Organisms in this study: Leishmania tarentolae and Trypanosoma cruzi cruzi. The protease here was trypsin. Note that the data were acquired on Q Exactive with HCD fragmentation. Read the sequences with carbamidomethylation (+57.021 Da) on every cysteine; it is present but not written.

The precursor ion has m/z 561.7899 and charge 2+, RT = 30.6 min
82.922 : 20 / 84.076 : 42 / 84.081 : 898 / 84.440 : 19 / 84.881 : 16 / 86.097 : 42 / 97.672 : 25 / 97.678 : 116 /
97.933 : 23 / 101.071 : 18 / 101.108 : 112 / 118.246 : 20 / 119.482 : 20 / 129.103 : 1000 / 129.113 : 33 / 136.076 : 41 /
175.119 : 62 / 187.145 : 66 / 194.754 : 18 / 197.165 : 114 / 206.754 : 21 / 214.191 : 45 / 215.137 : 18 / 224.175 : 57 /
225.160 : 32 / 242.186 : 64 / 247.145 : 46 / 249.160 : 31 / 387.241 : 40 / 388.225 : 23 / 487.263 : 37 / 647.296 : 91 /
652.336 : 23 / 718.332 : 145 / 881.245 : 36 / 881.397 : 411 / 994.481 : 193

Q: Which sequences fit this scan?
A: KLYACSPQR (0.99)

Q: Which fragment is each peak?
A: imm K-NH3 = 84.081; imm L/I = 86.097; imm Q = 101.071; a(1) = 101.108; imm R = 129.113; imm Y = 136.076; y(1) = 175.119; a(2) = 214.191; b(2)-H2O = 224.175; b(2)-NH3 = 225.160; b(2) = 242.186; b(3)-H2O = 387.241; b(3)-NH3 = 388.225; y(4) = 487.263; y(5) = 647.296; y(6) = 718.332; y(7) = 881.397; y(8) = 994.481

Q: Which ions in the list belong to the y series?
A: y1, y4, y5, y6, y7 and y8.

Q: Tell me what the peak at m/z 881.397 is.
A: m/z 881.397 is labelled y(7), which refers to the last 7 residues (YACSPQR), charge 1+.

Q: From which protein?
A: [acyl-carrier-protein] S-malonyltransferase (LtaPh_3535100, A0A640KTC9, Leishmania tarentolae), residues 179 to 187.

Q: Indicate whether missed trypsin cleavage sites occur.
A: 1 skipped, after K1.